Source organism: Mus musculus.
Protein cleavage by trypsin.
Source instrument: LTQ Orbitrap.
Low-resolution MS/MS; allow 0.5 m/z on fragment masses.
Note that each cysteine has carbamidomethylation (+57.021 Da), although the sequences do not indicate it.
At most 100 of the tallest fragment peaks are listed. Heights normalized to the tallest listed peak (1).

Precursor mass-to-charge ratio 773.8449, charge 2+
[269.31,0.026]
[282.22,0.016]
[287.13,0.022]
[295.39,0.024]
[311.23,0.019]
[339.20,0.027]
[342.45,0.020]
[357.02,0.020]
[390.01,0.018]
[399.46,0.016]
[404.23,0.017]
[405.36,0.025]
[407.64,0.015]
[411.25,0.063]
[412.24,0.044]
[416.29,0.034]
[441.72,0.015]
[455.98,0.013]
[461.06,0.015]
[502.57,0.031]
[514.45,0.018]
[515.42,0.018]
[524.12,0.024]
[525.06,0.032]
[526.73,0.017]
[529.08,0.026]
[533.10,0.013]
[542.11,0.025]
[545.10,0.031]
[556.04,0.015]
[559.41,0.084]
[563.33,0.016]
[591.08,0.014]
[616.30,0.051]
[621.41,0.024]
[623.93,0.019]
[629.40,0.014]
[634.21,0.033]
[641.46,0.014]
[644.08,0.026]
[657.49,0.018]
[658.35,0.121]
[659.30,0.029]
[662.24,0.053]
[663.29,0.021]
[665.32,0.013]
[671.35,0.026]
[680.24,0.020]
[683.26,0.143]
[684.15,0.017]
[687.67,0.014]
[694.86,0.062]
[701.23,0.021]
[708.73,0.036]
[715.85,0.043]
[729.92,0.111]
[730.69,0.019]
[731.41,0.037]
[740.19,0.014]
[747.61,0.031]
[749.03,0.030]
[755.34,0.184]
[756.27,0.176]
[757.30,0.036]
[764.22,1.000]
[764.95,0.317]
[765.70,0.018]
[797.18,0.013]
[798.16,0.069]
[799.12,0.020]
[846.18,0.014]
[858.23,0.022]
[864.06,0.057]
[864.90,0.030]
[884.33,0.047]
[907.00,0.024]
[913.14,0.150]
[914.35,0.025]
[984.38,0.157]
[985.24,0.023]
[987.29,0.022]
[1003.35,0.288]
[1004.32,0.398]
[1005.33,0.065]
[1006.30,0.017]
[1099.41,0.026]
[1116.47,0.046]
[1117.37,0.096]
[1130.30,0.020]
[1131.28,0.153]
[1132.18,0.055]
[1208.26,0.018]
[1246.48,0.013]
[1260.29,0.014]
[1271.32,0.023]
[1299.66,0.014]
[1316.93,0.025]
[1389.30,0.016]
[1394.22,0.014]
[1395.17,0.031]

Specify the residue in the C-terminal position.
K (lysine).

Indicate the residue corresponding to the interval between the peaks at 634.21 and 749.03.
A gap of 114.82 fits aspartate (D), residue mass 115.03.

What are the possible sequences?
SAAGEFADDPCSSVK[+6.0201]
Estimated confidence: 0.99

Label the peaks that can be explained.
b4 (287.13) | y3 (339.20) | b6-H2O (545.10) | b7 (634.21) | y6 (683.26) | y6 13C (684.15) | y13^2 (694.86) | y14^2 (729.92) | b8 (749.03) | prec-H2O^2 (764.95) | y7 (798.16) | y7 13C (799.12) | b9 (864.06) | b9 13C (864.90) | y8 (913.14) | y9 (984.38) | y9 13C (985.24) | y10 (1131.28) | y10 13C (1132.18)

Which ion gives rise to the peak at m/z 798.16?
That's y7 at m/z 798.16, in other words the last 7 residues (DPCSSVK), charge 1+.

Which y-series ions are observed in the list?
y3, y6, y7, y8, y9, y10, y13 and y14.